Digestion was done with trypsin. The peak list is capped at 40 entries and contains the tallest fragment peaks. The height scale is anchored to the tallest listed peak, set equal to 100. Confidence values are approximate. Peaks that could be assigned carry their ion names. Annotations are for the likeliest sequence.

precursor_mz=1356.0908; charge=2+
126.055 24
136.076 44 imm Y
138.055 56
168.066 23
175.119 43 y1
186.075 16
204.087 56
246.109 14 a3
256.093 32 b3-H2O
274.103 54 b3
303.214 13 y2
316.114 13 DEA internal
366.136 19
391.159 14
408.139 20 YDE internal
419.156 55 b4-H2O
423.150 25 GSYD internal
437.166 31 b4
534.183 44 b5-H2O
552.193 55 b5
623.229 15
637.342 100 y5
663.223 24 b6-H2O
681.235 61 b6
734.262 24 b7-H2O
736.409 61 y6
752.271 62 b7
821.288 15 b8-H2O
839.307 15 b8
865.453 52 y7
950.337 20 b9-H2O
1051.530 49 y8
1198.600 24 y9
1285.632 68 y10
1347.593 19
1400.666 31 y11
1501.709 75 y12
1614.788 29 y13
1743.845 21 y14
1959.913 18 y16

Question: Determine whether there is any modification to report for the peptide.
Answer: Yes, it bears acetylation on the N-terminus.

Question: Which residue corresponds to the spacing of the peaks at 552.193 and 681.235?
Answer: The two peaks differ by 129.042; this matches glutamate (E), residue mass 129.043.

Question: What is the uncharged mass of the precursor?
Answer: M = (m/z − 1.00728) × 2 = 2710.167 Da.

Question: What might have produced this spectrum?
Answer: (ac)-SGSYDEASEEITDSFWEVGNYKR
Certainty: confident
Alternatives: none

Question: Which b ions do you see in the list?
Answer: b3, b4, b5, b6, b7 and b8.

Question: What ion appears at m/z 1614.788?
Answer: m/z 1614.788 = y13; the last 13 residues (ITDSFWEVGNYKR), charge 1+.

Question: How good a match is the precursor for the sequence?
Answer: The expected m/z is 1356.0908, making the error 0.0 ppm.

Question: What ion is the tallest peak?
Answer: m/z 637.342 is due to y5, that is, the last 5 residues (GNYKR), charge 1+.